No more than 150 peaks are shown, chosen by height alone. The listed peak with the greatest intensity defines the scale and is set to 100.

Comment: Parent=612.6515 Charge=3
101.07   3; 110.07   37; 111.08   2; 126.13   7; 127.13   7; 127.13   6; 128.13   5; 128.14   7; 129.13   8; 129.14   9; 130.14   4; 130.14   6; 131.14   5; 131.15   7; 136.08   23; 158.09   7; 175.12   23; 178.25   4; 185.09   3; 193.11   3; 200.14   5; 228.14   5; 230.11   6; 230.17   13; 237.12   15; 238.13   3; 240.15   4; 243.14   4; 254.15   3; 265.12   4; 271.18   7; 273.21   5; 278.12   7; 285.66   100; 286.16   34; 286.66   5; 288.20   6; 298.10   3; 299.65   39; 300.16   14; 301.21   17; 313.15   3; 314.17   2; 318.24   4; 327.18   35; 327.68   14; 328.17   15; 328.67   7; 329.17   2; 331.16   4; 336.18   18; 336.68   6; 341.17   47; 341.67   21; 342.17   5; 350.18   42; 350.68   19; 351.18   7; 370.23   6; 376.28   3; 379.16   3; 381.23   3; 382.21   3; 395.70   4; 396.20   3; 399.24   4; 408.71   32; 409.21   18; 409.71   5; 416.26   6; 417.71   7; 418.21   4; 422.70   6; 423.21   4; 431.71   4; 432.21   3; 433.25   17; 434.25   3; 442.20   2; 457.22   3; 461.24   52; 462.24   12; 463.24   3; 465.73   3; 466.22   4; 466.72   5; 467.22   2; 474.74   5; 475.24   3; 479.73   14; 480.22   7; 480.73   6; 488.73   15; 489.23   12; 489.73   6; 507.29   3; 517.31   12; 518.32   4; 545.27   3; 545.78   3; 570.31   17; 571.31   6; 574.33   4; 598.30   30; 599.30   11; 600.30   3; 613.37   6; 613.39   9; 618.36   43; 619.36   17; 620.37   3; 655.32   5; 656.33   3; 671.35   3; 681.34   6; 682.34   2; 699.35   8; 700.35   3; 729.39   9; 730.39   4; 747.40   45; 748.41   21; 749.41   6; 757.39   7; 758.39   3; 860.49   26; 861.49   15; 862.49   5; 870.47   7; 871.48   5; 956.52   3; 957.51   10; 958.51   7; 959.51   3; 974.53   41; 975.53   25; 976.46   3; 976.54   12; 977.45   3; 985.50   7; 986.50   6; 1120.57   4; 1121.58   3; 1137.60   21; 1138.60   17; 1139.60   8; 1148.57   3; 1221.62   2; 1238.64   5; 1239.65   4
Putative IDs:
1. [TMT6plex]-AC[Carbamidomethyl]HTYNLETTQIR (0.99)
Modifications: a TMT 6/10/11-plex tag on the N-terminus and carbamidomethylation on C2 | Theoretical neutral mass: 1834.9199 Da | Mass error: +7.0 ppm | Share of listed intensity explained: 72% | Bond coverage: 12 of 12 | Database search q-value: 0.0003 | Cleavage: one end was not made by the enzyme
Peak identities: b2 (461.24), b4-H2O++ (341.17), y6 (747.40), y5 (618.36), b4++ (350.18), y8 (974.53), b3++ (299.65), Imm-H (110.07), b3 (598.30), y7 (860.49), y8 13C (975.53), Imm-Y (136.08), y1 (175.12), y9 (1137.60), b4-H2O++ 13C (341.67), y6 13C (748.41), b4++ 13C (350.68), a3 (570.31), b1 (301.21), a2 (433.25), y5 13C (619.36), y9 13C (1138.60), b6++ (488.73), internal-TY-CO (237.12), y7 13C (861.49), b6-H2O++ (479.73), b3++ 13C (300.16), cleaved tag (230.17), b6++ 13C (489.23), y4 (517.31), y8 13C2 (976.54), b2 13C (462.24), b3 13C (599.30), y8-NH3 (957.51), reporter ion (129.14), y6-H2O (729.39), b4 (699.35), y9 13C2 (1139.60), reporter ion (129.13), b6-H2O++ 13C (480.22), reporter ion (128.14), reporter ion (131.15), reporter ion (127.13), y2-NH3 (271.18), reporter ion (126.13), y8-NH3 13C (958.51), y1-NH3 (158.09), internal-YN (278.12), b4++ 13C2 (351.18), b6++ 13C2 (489.73), reporter ion (127.13), b5-H2O++ (422.70), b4-H2O (681.34), y6 13C2 (749.41), reporter ion (130.14), internal-TQ (230.11), a3 13C (571.31), b6-H2O++ 13C2 (480.73), y3 (416.26), y2 (288.20), a1 (273.21), y7 13C2 (862.49), reporter ion (128.13), b4-H2O++ 13C2 (342.17), internal-NL-CO (200.14), reporter ion (131.14), y10 (1238.64), internal-NL (228.14), internal-LE (243.14), y6-H2O 13C (730.39), reporter ion (130.14), y10 13C (1239.65), y9-NH3 (1120.57), internal-TY (265.12), y4 13C (518.32), b5-H2O++ 13C (423.21), b5++ (431.71), y3-NH3 (399.24), internal-TTQ (331.16), y5 13C2 (620.37), b5++ 13C (432.21), internal-TTQ-H2O (313.15), a2 13C (434.25), b7++ (545.27), b6 (976.46), y9-NH3 13C (1121.58), b4 13C (700.35), y8-H2O (956.52), b3 13C2 (600.30), Imm-Q (101.07), b7++ 13C (545.78), internal-C[Carbamidomethyl]H (298.10), a4 (671.35), internal-TY-CO 13C (238.13), y8-NH3 13C2 (959.51), b6 13C (977.45), internal-TYN (379.16), Imm-H 13C (111.08), y10-NH3 (1221.62), b4-H2O 13C (682.34)

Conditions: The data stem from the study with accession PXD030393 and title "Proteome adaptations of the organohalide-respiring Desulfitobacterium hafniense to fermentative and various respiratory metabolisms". Biological source: Desulfitobacterium hafniense DCB-2. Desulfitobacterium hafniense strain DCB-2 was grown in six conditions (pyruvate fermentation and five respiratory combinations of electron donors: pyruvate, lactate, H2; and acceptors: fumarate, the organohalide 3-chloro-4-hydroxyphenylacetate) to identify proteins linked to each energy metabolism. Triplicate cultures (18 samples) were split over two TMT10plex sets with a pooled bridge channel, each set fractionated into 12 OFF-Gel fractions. Sample details: strain: DCB-2; material: cells; extract: OFF-Gel peptide fraction; fraction: 09. enzyme=trypsin. The fragmentation method was HCD, and the measurements were made on Orbitrap Fusion Lumos.